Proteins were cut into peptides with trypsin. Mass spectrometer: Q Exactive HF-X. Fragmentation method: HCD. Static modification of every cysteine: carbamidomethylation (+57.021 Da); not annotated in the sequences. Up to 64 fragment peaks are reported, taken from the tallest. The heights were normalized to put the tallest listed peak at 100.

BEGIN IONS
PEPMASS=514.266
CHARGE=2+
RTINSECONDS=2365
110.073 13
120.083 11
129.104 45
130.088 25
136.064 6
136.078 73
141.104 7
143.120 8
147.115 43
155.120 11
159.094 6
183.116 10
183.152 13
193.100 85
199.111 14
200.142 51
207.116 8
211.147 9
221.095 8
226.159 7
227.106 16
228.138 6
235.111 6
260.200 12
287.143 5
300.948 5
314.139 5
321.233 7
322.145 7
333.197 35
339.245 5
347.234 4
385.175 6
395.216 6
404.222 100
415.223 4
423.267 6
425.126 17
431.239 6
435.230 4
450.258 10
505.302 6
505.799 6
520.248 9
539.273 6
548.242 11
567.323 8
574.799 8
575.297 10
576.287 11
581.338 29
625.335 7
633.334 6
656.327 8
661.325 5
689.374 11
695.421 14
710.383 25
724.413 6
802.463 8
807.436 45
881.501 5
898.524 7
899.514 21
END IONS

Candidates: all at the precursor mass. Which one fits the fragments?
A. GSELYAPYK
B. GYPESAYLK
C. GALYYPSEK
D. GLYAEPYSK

Candidate B, GYPESAYLK.

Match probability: 0.99
Fragment matches:
129.104: y1-H2O
130.088: y1-NH3
136.078: imm. Y
147.115: y1
193.100: a2
199.111: internal-PE-CO
207.116: internal-AY-CO
221.095: b2
227.106: internal-PE
235.111: internal-AY
260.200: y2
314.139: internal-PES
322.145: internal-SAY
385.175: internal-PESA
395.216: y7-H2O^2
404.222: y7^2
423.267: y3
435.230: internal-SAYL
548.242: internal-PESAY
581.338: y5
661.325: internal-PESAYL
710.383: y6
807.436: y7